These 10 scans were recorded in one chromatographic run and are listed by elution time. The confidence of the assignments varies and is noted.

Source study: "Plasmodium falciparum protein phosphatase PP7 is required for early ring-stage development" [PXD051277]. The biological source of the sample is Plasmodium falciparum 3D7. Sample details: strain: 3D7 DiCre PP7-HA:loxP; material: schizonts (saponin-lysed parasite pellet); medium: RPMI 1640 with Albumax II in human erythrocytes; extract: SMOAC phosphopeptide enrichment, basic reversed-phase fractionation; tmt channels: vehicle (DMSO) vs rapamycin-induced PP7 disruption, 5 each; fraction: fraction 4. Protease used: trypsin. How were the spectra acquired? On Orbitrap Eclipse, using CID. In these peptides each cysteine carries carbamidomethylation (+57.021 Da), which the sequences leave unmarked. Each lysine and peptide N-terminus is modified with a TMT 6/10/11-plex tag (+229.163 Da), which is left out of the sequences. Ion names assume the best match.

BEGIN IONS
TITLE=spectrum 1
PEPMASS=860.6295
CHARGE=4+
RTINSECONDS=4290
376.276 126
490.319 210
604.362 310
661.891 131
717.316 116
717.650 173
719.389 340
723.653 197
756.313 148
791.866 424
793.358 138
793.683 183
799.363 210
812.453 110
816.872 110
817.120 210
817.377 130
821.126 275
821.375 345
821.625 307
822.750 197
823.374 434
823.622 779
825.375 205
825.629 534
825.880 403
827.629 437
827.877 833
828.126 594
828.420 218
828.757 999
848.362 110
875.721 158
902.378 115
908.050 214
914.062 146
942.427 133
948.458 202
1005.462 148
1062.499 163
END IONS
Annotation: 376.276 y1, 490.319 y2, 719.389 y4, 948.458 y6, 1062.499 y7
Candidate sequences:
#1 GMDIEANT[Phospho]VVNEMSN[Deamidated]VTNM[Oxidation]NNDNDNK as its M+1 isotope | speculative
#2 GMDIEANT[Phospho]VVNEMSNVTN[Deamidated]M[Oxidation]NNDNDNK as its M+1 isotope | speculative
#3 GMDIEANT[Phospho]VVN[Deamidated]EMSNVTNM[Oxidation]NNDNDNK as its M+1 isotope | speculative
#4 GMDIEAN[Deamidated]T[Phospho]VVNEMSNVTNM[Oxidation]NNDNDNK as its M+1 isotope | speculative

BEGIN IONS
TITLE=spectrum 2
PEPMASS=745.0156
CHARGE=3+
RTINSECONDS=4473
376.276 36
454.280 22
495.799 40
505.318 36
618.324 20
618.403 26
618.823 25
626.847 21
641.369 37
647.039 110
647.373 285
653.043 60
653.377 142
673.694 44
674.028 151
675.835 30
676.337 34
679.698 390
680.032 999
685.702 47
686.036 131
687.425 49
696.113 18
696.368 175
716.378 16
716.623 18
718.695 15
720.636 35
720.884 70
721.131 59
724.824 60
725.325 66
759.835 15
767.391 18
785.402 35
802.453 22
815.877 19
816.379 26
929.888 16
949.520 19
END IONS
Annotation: 376.276 y1, 505.318 y2, 618.403 y3, 785.402 y4, 724.824 b7 2+, 687.425 y4-H3PO4, 767.391 y4-H2O, 802.453 y5-H3PO4, 949.520 y6-H3PO4, 454.280 b4-H3PO4 2+, 618.324 b6-H3PO4 2+, 675.835 b7-H3PO4 2+, 815.877 b9-H3PO4 2+, 618.823 b6-H3PO4 2+ iso1, 676.337 b7-H3PO4 2+ iso1, 725.325 b7 2+ iso1, 816.379 b9-H3PO4 2+ iso1
Candidate sequences:
#1 KHNS[Phospho]T[Phospho]FDS[Phospho]LEK | good
Formula: C80[13C]12H151N19[15N]3O35P3; Error: +0.5 ppm; Intensity explained: 16%; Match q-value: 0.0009; Organism: Plasmodium falciparum

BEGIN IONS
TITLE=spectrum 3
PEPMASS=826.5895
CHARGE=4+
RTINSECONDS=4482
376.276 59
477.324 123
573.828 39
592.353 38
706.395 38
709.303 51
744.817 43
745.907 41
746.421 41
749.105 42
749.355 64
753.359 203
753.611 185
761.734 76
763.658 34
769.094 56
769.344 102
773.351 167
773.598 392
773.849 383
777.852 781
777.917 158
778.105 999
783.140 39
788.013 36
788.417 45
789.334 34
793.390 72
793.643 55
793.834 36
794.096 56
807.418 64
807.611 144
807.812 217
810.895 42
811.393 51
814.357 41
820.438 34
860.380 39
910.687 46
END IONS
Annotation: 376.276 y1, 477.324 y2, 592.353 y3, 706.395 y4, 820.438 y5, 573.828 b8-H3PO4 2+, 810.895 b12-H3PO4 2+, 811.393 b12-H3PO4 2+ iso1
Candidate sequences:
#1 RQSVTIYS[Phospho]DDEDS[Phospho]HMS[Phospho]YNNDTK | speculative
#2 RQS[Phospho]VTIYSDDEDS[Phospho]HMS[Phospho]YNNDTK | speculative
#3 RQSVT[Phospho]IYSDDEDS[Phospho]HMS[Phospho]YNNDTK | speculative
#4 RQSVTIYS[Phospho]DDEDSHMS[Phospho]Y[Phospho]NNDTK | speculative

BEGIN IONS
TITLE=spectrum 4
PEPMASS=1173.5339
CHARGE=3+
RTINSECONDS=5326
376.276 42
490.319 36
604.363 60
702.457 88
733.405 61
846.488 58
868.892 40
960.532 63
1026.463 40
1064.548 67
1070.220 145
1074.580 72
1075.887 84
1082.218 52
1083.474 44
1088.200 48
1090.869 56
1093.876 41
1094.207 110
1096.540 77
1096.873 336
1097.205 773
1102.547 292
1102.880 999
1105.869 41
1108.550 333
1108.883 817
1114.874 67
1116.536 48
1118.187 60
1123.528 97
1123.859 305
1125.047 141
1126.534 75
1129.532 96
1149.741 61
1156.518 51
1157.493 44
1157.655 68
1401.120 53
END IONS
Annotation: 376.276 y1, 490.319 y2, 604.363 y3, 733.405 y4, 846.488 y5, 960.532 y6, 1074.580 y7, 702.457 b2
Candidate sequences:
#1 KDS[Phospho]NTS[Phospho]EQLNNSNNS[Phospho]LNNLENNK | speculative
#2 KDSNTS[Phospho]EQLNNS[Phospho]NNS[Phospho]LNNLENNK | speculative
#3 KDS[Phospho]NTSEQLNNS[Phospho]NNS[Phospho]LNNLENNK | speculative
#4 KDS[Phospho]NTS[Phospho]EQLNNS[Phospho]NNSLNNLENNK | speculative

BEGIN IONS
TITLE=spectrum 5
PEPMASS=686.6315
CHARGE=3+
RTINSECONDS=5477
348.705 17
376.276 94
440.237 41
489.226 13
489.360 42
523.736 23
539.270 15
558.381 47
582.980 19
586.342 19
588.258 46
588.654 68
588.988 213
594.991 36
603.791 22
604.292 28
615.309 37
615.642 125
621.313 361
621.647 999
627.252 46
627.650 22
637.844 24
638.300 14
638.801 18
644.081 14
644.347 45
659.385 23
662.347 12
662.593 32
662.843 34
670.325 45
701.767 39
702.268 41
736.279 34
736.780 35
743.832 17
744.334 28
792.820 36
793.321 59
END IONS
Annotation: 376.276 y1, 489.360 y2, 348.705 b3 2+, 489.226 b5 2+, 701.767 b8 2+, 558.381 y3-H3PO4, 440.237 b5-H3PO4 2+, 523.736 b6-H3PO4 2+, 588.258 b7-H3PO4 2+, 736.279 b9-H3PO4 2+, 792.820 b10-H3PO4 2+, 702.268 b8 2+ iso1, 736.780 b9-H3PO4 2+ iso1, 793.321 b10-H3PO4 2+ iso1
Candidate sequences:
#1 RYFS[Phospho]NS[Phospho]EES[Phospho]IK | good
Formula: C75[13C]8H133N18[15N]2O34P3; Error: +0.6 ppm; Intensity explained: 20%; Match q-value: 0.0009; Organism: Plasmodium falciparum

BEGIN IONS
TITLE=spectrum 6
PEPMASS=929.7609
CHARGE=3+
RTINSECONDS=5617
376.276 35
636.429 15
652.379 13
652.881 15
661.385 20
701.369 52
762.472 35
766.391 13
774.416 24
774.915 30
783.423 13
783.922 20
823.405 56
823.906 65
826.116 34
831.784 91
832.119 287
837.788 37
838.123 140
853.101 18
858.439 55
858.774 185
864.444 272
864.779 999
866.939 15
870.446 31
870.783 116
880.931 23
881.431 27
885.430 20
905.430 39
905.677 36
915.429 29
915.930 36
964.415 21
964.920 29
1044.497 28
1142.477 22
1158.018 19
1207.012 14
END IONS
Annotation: 376.276 y1, 636.429 y3, 1142.477 y7, 701.369 b7 2+, 823.405 b9 2+, 964.415 b11 2+, 762.472 y5-H3PO4, 1044.497 y7-H3PO4, 652.379 b7-H3PO4 2+, 774.416 b9-H3PO4 2+, 915.429 b11-H3PO4 2+, 652.881 b7-H3PO4 2+ iso1, 774.915 b9-H3PO4 2+ iso1, 823.906 b9 2+ iso1, 915.930 b11-H3PO4 2+ iso1, 964.920 b11 2+ iso1
Candidate sequences:
#1 KRS[Phospho]VYNDEDS[Phospho]DGS[Phospho]FIK | fair

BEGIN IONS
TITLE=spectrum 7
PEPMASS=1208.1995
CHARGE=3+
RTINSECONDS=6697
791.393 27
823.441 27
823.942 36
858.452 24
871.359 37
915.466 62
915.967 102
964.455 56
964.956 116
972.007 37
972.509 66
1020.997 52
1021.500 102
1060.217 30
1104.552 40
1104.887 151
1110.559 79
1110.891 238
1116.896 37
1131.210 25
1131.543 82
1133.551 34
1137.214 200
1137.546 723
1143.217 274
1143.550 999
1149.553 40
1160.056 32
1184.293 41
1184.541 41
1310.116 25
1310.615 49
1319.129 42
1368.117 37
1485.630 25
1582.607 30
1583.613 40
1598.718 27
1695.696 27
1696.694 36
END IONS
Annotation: 1582.607 y11, 1695.696 y12, 823.441 b10 2+, 964.455 b12 2+, 1020.997 b13 2+, 791.393 y5-H3PO4, 871.359 y5-H2O, 1133.551 y8-H3PO4, 915.466 b12-H3PO4 2+, 972.007 b13-H3PO4 2+, 823.942 b10 2+ iso1, 915.967 b12-H3PO4 2+ iso1, 964.956 b12 2+ iso1, 972.509 b13-H3PO4 2+ iso1, 1021.500 b13 2+ iso1, 1583.613 y11 iso1, 1696.694 y12 iso1
Candidate sequences:
#1 NQAYSNFYAKS[Phospho]DLPSS[Phospho]NIDEGS[Phospho]CK | tentative
#2 NQAYSNFYAKS[Phospho]DLPS[Phospho]SNIDEGS[Phospho]CK | speculative
#3 NQAYS[Phospho]NFYAKSDLPSS[Phospho]NIDEGS[Phospho]CK | speculative
#4 NQAYS[Phospho]NFYAKSDLPS[Phospho]SNIDEGS[Phospho]CK | speculative
Organism: Plasmodium falciparum

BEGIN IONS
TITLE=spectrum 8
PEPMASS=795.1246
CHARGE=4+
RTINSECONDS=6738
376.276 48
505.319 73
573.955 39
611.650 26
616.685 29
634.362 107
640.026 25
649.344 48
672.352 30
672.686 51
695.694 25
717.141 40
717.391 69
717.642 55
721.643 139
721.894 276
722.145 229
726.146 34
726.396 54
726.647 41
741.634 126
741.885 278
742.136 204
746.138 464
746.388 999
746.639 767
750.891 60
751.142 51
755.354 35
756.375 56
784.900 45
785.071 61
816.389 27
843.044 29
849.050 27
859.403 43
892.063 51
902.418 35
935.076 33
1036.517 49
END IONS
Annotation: 376.276 y1, 505.319 y2, 634.362 y3
Candidate sequences:
#1 KRTDDDIEAHLLS[Phospho]S[Phospho]T[Phospho]YEEK | speculative
#2 KRT[Phospho]DDDIEAHLLS[Phospho]S[Phospho]TYEEK | speculative
#3 KRT[Phospho]DDDIEAHLLSS[Phospho]T[Phospho]YEEK | speculative
#4 KRT[Phospho]DDDIEAHLLS[Phospho]ST[Phospho]YEEK | speculative

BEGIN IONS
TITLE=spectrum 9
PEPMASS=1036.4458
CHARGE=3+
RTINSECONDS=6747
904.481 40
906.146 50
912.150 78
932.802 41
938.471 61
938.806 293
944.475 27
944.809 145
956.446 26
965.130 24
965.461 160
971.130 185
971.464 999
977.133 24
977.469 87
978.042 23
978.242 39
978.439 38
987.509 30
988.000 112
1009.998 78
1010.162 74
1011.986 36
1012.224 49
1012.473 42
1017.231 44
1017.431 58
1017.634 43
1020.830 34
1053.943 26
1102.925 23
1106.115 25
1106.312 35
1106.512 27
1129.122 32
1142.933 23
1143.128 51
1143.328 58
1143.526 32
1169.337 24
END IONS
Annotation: 904.481 y5
Candidate sequences:
#1 S[Phospho]RSLAS[Phospho]S[Phospho]KYS[Phospho]NEDMYFSK | speculative
#2 S[Phospho]RS[Phospho]LASS[Phospho]KYS[Phospho]NEDMYFSK | speculative
#3 S[Phospho]RS[Phospho]LAS[Phospho]SKYS[Phospho]NEDMYFSK | speculative
#4 SRS[Phospho]LAS[Phospho]S[Phospho]KYS[Phospho]NEDMYFSK | speculative

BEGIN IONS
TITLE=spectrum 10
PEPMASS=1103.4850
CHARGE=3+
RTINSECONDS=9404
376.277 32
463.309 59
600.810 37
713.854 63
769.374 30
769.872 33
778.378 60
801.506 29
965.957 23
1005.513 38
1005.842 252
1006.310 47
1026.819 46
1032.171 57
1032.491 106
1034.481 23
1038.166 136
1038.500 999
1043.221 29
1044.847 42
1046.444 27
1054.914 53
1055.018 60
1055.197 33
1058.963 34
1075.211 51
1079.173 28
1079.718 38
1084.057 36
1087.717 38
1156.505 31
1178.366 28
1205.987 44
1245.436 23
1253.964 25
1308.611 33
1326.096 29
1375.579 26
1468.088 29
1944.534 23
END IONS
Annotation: 376.277 y1, 463.309 y2, 600.810 y8 2+, 713.854 y10 2+, 778.378 y11 2+, 1308.611 b8, 769.374 y11-H2O 2+, 1156.505 y17-H3PO4 2+, 801.506 b5-H3PO4, 769.872 y11-H2O 2+ iso1
Candidate sequences:
#1 LLYS[Phospho]IS[Phospho]LES[Phospho]YDEPEHNEELDSK | fair
#2 LLYS[Phospho]IS[Phospho]LESY[Phospho]DEPEHNEELDSK | speculative
#3 LLY[Phospho]SIS[Phospho]LES[Phospho]YDEPEHNEELDSK | speculative
Organism: Plasmodium falciparum